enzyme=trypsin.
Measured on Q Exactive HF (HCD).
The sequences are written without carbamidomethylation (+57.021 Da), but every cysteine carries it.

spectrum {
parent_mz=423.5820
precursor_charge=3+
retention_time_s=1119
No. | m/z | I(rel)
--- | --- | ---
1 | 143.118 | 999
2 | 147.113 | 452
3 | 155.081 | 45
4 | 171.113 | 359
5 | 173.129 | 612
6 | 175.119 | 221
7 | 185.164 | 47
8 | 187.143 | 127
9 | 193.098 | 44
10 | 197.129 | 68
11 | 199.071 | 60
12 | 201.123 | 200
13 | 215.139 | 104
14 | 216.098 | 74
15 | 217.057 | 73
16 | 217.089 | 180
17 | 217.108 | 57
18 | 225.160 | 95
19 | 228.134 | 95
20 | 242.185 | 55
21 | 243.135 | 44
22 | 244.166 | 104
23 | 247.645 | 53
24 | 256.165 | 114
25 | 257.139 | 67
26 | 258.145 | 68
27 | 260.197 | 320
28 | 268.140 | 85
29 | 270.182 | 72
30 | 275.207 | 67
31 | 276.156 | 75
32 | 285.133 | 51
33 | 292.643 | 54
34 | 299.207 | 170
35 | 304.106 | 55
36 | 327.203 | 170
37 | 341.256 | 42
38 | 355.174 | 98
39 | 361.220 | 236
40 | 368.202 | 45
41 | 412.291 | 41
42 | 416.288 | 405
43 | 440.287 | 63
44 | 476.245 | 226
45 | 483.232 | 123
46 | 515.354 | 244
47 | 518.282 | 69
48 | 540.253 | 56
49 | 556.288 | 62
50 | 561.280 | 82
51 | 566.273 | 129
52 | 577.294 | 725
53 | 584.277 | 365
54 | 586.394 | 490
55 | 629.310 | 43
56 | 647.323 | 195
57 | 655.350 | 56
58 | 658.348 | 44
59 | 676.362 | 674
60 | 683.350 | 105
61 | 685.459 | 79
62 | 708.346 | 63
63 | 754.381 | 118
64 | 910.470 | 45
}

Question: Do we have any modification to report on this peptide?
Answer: No reportable modification.

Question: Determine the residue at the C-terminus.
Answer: Lysine, i.e. K.

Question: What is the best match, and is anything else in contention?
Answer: VAAAQNQVQVLK
Match probability: 0.99
Not ruled out: none in contention

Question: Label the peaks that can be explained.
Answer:
y1	147.113
y2	260.197
y4^2	244.166
y5	586.394
b2	171.113
b7	683.350
b9	910.470
y2-H2O	242.185
y3-H2O	341.256
a2	143.118
a7	655.350
int. VQV	327.203
int. VQVL	440.287